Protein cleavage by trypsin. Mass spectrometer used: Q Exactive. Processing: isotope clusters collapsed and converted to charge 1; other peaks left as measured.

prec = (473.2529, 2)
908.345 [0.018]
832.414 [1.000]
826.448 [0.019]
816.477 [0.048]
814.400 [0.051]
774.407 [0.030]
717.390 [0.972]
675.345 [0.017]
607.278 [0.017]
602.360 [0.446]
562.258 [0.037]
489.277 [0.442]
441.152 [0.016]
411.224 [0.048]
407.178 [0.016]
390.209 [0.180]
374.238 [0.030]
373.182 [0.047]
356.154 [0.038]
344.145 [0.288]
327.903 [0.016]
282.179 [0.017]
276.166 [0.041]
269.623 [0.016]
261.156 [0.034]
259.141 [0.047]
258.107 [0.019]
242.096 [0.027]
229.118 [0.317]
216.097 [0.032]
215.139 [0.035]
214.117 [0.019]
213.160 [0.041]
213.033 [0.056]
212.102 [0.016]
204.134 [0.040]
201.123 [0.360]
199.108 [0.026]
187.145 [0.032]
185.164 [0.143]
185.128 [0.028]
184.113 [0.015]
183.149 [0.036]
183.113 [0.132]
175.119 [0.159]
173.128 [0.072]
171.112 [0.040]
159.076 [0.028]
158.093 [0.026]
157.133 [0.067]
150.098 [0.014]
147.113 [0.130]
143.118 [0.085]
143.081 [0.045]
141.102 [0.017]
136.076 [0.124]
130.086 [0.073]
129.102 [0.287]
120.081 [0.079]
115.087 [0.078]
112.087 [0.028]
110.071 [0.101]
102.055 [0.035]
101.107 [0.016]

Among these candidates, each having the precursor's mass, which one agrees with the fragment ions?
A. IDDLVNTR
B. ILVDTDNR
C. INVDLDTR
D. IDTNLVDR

Answer: A
Matched b and y ions per candidate: 9 for A, 2 for B, 3 for C and 4 for D.

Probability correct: 99%
Ions assigned:
112.087 → Imm-R-NH3
158.093 → y1-NH3
175.119 → y1
185.164 → internal-LV-CO
201.123 → a2
213.160 → internal-LV
214.117 → internal-VN
216.097 → internal-NT
229.118 → b2
259.141 → y2-NH3
276.166 → y2
344.145 → b3
373.182 → y3-NH3
390.209 → y3
489.277 → y4
602.360 → y5
717.390 → y6
814.400 → y7-H2O
832.414 → y7